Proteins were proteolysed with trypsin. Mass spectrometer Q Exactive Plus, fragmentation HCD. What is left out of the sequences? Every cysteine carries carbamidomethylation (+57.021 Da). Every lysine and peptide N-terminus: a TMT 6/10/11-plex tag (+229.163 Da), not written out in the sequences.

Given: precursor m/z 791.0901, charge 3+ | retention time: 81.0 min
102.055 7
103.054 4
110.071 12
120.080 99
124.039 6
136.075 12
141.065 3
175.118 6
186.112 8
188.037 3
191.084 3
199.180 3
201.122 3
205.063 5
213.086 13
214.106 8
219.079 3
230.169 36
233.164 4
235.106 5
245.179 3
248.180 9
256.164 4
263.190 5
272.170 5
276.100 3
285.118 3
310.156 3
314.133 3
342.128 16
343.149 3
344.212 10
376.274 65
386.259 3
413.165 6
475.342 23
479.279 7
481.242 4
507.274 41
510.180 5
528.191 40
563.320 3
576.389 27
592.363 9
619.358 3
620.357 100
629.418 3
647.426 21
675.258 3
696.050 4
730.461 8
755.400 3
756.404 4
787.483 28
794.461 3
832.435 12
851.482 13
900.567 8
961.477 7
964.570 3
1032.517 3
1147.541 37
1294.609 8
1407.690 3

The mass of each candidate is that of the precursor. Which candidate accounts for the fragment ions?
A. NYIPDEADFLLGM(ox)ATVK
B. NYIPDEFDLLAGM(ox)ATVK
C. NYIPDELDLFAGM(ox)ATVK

Option: A; peptide: NYIPDEADFLLGM(ox)ATVK. How many b and y ions does each candidate match? 16 for A, 11 for B and 11 for C.

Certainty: secure
Annotation: y1 at 376.274; y2 at 475.342; y3 at 576.389; y4 at 647.426; y5 at 794.461; y6 at 851.482; y7 at 964.570; b1 at 344.212; b2 at 507.274; b3 at 620.357; b5 at 832.435; b6 at 961.477; b7 at 1032.517; b8 at 1147.541; b9 at 1294.609; b10 at 1407.690; y4-H2O at 629.418; y5-CH4SO at 730.461; y6-CH4SO at 787.483; y7-CH4SO at 900.567; a2 at 479.279; a3 at 592.363; int. M(ox)A-CO at 191.084; int. TV at 201.122; int. GM(ox) at 205.063; int. PD at 213.086; int. M(ox)A at 219.079; int. GM(ox)A at 276.100; int. PDE at 342.128; int. PDEA at 413.165; int. PDEAD at 528.191; int. PDEADF at 675.258; E immonium at 102.055; F immonium at 120.080; Y immonium at 136.075; intact tag at 230.169